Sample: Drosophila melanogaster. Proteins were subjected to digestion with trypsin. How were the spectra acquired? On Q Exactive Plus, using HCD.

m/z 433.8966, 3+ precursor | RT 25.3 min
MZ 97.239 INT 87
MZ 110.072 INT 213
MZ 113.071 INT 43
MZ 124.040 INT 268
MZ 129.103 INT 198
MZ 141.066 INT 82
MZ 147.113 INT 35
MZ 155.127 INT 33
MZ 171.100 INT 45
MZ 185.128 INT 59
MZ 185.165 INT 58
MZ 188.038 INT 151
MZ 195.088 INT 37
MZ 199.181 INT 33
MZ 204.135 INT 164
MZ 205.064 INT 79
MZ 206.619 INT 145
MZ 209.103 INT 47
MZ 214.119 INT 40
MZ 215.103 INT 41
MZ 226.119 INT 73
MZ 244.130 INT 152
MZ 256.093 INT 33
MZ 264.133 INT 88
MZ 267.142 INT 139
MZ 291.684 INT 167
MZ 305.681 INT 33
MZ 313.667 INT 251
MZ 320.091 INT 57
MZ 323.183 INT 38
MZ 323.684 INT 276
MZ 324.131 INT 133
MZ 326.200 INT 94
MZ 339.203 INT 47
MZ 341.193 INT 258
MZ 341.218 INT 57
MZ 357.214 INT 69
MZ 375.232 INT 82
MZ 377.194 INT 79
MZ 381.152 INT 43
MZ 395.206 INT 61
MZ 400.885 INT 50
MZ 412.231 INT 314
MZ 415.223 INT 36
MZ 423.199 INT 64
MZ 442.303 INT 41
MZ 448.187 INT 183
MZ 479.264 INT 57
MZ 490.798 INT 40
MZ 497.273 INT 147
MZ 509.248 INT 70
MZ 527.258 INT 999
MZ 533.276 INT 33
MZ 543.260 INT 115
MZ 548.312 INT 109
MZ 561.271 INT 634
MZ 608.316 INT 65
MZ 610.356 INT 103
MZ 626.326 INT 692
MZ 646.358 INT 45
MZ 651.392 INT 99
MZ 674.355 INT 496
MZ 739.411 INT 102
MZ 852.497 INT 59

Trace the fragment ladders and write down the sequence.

For the precursor at m/z 433.8966 in charge state 3+, the neutral mass is 1298.668 Da.

Reading from the C-terminal end, the y series starts at water plus a proton (19.018):
y1 147.113: +128.095 = K
y2 204.135: +57.022 = G
y3 341.193: +137.058 = H
y4 412.231: +71.038 = A
y5 527.258: +115.027 = D
y6 626.326: +99.068 = V
y7 739.411: +113.085 = L/I
y8 852.497: +113.086 = L/I
Step from the last y ion to MH+: 447.18 = an open gap

b-ion ladder, read starting at the N-terminus, from a single proton (1.007):
b2 205.064: +204.057 = a gap, perhaps G + M(+15.99)
b3 320.091: +115.027 = D
b4 448.187: +128.096 = K
b5 561.271: +113.084 = L/I
b6 674.355: +113.084 = L/I

The steps fix (204.057 Da)DKLLVDAHGK, where a mass stands for residues that they leave open. Each L may be isoleucine.

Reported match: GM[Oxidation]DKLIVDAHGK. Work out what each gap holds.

GM[Oxidation] weighs 204.057, for the gap of 204.057.
Its calculated mass is 1298.665 Da, and the precursor gives 1298.668.

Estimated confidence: 99%
Fragment annotation: 110.072 = immonium H | 129.103 = y1-H2O | 141.066 = b2-CH4SO | 147.113 = y1 | 171.100 = y3^2 | 195.088 = int(HG) | 204.135 = y2 | 205.064 = b2 | 206.619 = y4^2 | 209.103 = int(AH) | 215.103 = int(VD) | 244.130 = int(DK) | 256.093 = b3-CH4SO | 264.133 = y5^2 | 313.667 = y6^2 | 320.091 = b3 | 323.183 = y3-H2O | 324.131 = int(DAH) | 341.193 = y3 | 357.214 = int(DKL) | 381.152 = int(DAHG) | 395.206 = y4-NH3 | 412.231 = y4 | 423.199 = int(VDAH) | 448.187 = b4 | 490.798 = y9^2 | 497.273 = b5-CH4SO | 509.248 = y5-H2O | 527.258 = y5 | 533.276 = a5 | 543.260 = b5-H2O | 548.312 = y10^2 | 561.271 = b5 | 608.316 = y6-H2O | 610.356 = b6-CH4SO | 626.326 = y6 | 646.358 = a6 | 674.355 = b6 | 739.411 = y7 | 852.497 = y8